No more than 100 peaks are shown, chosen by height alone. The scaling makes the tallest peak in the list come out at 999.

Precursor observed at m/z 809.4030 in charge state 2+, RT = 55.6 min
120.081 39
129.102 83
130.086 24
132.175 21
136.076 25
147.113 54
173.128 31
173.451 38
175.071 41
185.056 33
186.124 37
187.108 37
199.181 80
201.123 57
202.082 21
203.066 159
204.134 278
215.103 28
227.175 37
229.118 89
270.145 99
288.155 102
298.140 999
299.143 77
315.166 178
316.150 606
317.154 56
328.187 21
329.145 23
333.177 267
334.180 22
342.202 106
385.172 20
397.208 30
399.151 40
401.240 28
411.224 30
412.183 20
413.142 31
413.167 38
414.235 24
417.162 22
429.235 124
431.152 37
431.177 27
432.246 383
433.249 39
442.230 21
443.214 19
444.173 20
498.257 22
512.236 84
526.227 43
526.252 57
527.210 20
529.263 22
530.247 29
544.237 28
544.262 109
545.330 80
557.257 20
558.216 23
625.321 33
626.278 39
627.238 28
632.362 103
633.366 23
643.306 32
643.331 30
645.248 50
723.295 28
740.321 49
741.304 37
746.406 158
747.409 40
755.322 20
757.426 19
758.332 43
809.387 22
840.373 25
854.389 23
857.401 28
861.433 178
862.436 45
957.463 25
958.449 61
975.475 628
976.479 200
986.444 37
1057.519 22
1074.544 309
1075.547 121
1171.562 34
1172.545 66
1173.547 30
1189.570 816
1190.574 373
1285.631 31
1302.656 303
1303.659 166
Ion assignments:
147.113 y1
204.134 y2
333.177 y3
432.246 y4
545.330 y5
632.362 y6
746.406 y7
861.433 y8
975.475 y9
1074.544 y10
1189.570 y11
1302.656 y12
203.066 b2
316.150 b3
429.235 b4
544.262 b5
643.331 b6
986.444 b9
1285.631 b12
129.102 y1-H2O
130.086 y1-NH3
186.124 y2-H2O
187.108 y2-NH3
315.166 y3-H2O
414.235 y4-H2O
957.463 y9-H2O
958.449 y9-NH3
1057.519 y10-NH3
529.263 y10-NH3++
1171.562 y11-H2O
1172.545 y11-NH3
185.056 b2-H2O
298.140 b3-H2O
411.224 b4-H2O
526.252 b5-H2O
625.321 b6-H2O
854.389 b8-H2O
175.071 a2
288.155 a3
401.240 a4
173.128 internal SI-CO
199.181 internal II-CO
201.123 internal SI
202.082 internal NS
215.103 internal DV
227.175 internal II
229.118 internal ID
328.187 internal IDV
329.145 internal DVN
342.202 internal IID
431.152 internal NDNS
442.230 internal IDVN
444.173 internal DVND
299.143 b3-H2O M+1
317.154 b3 M+1
334.180 y3 M+1
433.249 y4 M+1
633.366 y6 M+1
747.409 y7 M+1
862.436 y8 M+1
976.479 y9 M+1
1075.547 y10 M+1
1173.547 y11-NH3 M+1
1190.574 y11 M+1
1303.659 y12 M+1
Peptide: DSIIDVNDNSIVEGK
Estimated probability: 0.99
Modifications: none
Chemical formula: C67H112N18O28
Monoisotopic mass: 1616.7893 Da
Share of listed intensity explained: 88%
Source protein: DNA-directed RNA polymerase subunit beta' (rpoC, A0AA86AKX5)
Residues: 1134-1148
Organism: Sulfurospirillum multivorans
Neutral mass: 1616.791 Da
Order taken from the database: D1-S2

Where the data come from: Species in the dataset: Sulfurospirillum multivorans and Sulfurospirillum cavolei NBRC 109482. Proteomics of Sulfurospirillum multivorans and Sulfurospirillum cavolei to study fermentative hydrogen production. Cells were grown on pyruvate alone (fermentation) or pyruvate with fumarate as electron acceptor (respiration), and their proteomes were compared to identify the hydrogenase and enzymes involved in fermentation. Experimental condition: material: cells; extract: crude extract, short SDS gel cleanup. Digestion protease: trypsin. These are HCD spectra acquired on Orbitrap Fusion.